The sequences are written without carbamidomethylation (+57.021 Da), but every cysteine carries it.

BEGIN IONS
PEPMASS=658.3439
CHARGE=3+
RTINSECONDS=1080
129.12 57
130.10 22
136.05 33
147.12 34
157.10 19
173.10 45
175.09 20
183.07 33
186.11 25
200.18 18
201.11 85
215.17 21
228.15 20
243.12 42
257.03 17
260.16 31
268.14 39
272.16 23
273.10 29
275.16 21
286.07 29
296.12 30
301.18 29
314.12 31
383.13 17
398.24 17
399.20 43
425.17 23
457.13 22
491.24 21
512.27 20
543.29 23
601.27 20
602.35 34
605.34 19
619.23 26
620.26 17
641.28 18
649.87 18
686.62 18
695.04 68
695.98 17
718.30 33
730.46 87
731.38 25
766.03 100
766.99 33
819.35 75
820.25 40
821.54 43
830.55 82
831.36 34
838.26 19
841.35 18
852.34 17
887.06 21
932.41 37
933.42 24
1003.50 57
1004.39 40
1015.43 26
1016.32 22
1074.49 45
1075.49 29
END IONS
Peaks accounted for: 147.12 [y1], 173.10 [a2], 201.11 [b2], 275.16 [y2], 286.07 [a3], 296.12 [b3-H2O], 314.12 [b3], 425.17 [b4-H2O], 491.24 [y4], 512.27 [b11-H2O++], 601.27 [y5-H2O], 602.35 [y11++], 619.23 [y5], 695.04 [y13++], 718.30 [y6], 730.46 [y14++], 766.03 [y15++], 819.35 [y7], 820.25 [y7 M+1], 830.55 [y16++], 887.06 [y17++], 932.41 [y8], 933.42 [y8 M+1], 1003.50 [y9], 1004.39 [y9 M+1], 1074.49 [y10], 1075.49 [y10 M+1]
Peptide: EAIEAAGQEAAITVQSEKK
Match confidence: high, 99%
Precursor mass error: -0.7 ppm
Share of listed intensity explained: 55%
Bonds covered: 15 of 18
Source protein: Nucleolar protein 56 (Nop56, Q8IGT5)
Taxon: Drosophila melanogaster
Order not shown by the fragments: E1-A2, G7-Q8, S16-E17

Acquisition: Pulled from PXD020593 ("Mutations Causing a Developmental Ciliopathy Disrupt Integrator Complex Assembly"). Organisms in this study: Drosophila melanogaster and Homo sapiens. Sample conditions: strain: S2. The protease here was trypsin. Measured on Orbitrap Fusion. Fragment m/z values are accurate only to about 0.5.